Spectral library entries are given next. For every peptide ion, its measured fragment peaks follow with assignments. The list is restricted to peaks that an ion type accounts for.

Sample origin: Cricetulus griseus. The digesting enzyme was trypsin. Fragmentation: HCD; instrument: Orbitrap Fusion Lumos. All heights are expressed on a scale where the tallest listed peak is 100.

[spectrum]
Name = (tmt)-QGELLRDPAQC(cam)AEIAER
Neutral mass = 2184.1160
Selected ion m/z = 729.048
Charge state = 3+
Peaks
169.097 <9>(int(PA)) 175.119 <55>(y1) 230.170 <98>(cleaved tag) 330.235 <9>(a1)
358.230 <15>(b1) 375.200 <8>(y3) 463.785 <8>(b6++) 488.283 <19>(y4)
521.299 <46>(b7++) 544.294 <30>(b3) 605.343 <13>(b9++) 657.377 <28>(b4)
669.373 <18>(b10++) 688.362 <11>(y6) 749.388 <18>(b11++) 770.461 <12>(b5)
784.906 <18>(b12++) 821.423 <13>(y14++) 848.393 <22>(y7) 849.427 <56>(b13++)
905.971 <9>(b14++) 914.455 <16>(y16++) 959.425 <9>(y8-NH3) 976.452 <17>(y8)
1024.562 <26>(b7-NH3) 1047.490 <11>(y9) 1144.541 <100>(y10) 1259.569 <13>(y11)
Reliability: 99%